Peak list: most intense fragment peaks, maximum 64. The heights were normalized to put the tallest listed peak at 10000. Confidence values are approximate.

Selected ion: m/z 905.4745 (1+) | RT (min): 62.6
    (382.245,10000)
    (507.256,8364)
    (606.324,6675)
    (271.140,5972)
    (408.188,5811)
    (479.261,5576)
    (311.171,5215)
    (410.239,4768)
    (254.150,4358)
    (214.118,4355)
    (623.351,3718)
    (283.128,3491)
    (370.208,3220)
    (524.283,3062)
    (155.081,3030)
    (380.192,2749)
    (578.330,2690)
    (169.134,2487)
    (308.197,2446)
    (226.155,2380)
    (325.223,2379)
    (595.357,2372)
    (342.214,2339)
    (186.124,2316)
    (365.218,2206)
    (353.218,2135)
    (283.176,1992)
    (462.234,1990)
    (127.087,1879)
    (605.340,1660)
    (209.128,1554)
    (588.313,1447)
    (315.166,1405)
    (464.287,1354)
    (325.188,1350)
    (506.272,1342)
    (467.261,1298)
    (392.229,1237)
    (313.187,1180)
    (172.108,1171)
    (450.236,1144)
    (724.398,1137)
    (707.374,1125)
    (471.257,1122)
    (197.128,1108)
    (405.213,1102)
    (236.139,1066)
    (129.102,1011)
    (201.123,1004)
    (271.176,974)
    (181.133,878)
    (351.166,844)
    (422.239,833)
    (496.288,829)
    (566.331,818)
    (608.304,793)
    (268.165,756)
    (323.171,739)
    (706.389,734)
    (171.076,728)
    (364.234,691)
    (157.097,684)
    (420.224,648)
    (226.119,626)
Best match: GPVGVNVTY, probability 99%
PTMs: none
Chemical formula: C41H64N10O13
Theoretical neutral mass: 904.4654 Da
Precursor error: +2.0 ppm
Cleavages seen: 7 of 8
Source protein: Filamin-A (FLNA, P21333)
Species: Homo sapiens
Observed mass: 904.467 Da
Residues the ladder does not order: G1-P2
Ions assigned: 382.245 a(5), 507.256 b(6)-NH3, 606.324 b(7)-NH3, 271.140 internal GVN, 311.171 b(4), 410.239 b(5), 254.150 b(3), 623.351 b(7), 283.128 y(2), 370.208 internal VGVN, 524.283 b(6), 155.081 b(2), 226.155 a(3), 595.357 a(7), 353.218 internal PVGV, 283.176 a(4), 127.087 a(2), 605.340 b(7)-H2O, 315.166 internal NVT, 506.272 b(6)-H2O, 467.261 internal PVGVN, 392.229 b(5)-H2O, 313.187 internal VNV, 724.398 b(8), 707.374 b(8)-NH3, 496.288 a(6), 566.331 internal PVGVNV, 706.389 b(8)-H2O

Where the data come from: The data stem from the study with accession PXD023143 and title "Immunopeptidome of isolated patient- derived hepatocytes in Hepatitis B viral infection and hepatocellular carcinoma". Sample species: Homo sapiens. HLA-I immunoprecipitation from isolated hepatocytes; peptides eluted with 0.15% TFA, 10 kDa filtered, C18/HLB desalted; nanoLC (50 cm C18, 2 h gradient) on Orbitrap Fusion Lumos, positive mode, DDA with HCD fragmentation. The sample: extract: HLA-I bound peptides (immunoprecipitation). Sample preparation did not include digestion with a protease. Acquisition: HCD on Orbitrap Fusion Lumos.